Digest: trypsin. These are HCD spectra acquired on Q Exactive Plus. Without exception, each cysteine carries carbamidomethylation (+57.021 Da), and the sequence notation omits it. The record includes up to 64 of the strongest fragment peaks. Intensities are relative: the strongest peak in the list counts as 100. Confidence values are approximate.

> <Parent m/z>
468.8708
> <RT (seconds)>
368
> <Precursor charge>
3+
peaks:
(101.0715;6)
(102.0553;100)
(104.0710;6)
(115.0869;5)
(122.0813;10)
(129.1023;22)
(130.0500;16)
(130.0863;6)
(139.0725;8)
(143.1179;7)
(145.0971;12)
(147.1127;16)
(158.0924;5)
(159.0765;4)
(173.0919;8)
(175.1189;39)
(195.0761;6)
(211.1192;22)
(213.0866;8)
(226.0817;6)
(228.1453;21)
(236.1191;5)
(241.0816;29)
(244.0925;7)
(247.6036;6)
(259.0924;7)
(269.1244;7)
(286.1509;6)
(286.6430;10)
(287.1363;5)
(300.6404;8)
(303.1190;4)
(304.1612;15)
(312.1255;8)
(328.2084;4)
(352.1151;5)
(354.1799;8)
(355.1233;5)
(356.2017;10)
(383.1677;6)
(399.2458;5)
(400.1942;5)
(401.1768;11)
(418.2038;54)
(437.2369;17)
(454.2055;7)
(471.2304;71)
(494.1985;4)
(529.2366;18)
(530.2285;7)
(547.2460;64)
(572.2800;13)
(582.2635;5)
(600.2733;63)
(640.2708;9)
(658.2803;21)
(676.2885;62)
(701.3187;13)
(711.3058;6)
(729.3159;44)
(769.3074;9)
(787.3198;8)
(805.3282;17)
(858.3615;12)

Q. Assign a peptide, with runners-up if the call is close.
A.
* ARQDEEEENER - 0.99

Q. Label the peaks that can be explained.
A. imm(Q) = 101.0715 | imm(E) = 102.0553 | y1-NH3 = 158.0924 | y1 = 175.1189 | b2-NH3 = 211.1192 | b2 = 228.1453 | b4++ = 236.1191 | internal EE-H2O = 241.0816 | internal QD = 244.0925 | internal EE = 259.0924 | y2-H2O = 286.1509 | y2-NH3 = 287.1363 | b5++ = 300.6404 | y2 = 304.1612 | a3 = 328.2084 | b3 = 356.2017 | y3-H2O = 400.1942 | y3-NH3 = 401.1768 | y3 = 418.2038 | b4-NH3 = 454.2055 | b4 = 471.2304 | b8++ = 494.1985 | y4-H2O = 529.2366 | y4 = 547.2460 | a5 = 572.2800 | b5-H2O = 582.2635 | b5 = 600.2733 | y5-H2O = 658.2803 | y5 = 676.2885 | a6 = 701.3187 | b6-H2O = 711.3058 | b6 = 729.3159 | y6-H2O = 787.3198 | y6 = 805.3282 | b7 = 858.3615

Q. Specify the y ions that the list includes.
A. y1, y2, y3, y4, y5 and y6.

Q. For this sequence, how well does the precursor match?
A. The mass error is -0.5 ppm, as the calculated m/z is 468.8710.

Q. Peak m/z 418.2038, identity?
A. Peak at m/z 418.2038, assigned y3: the last 3 residues (NER), charge 1+.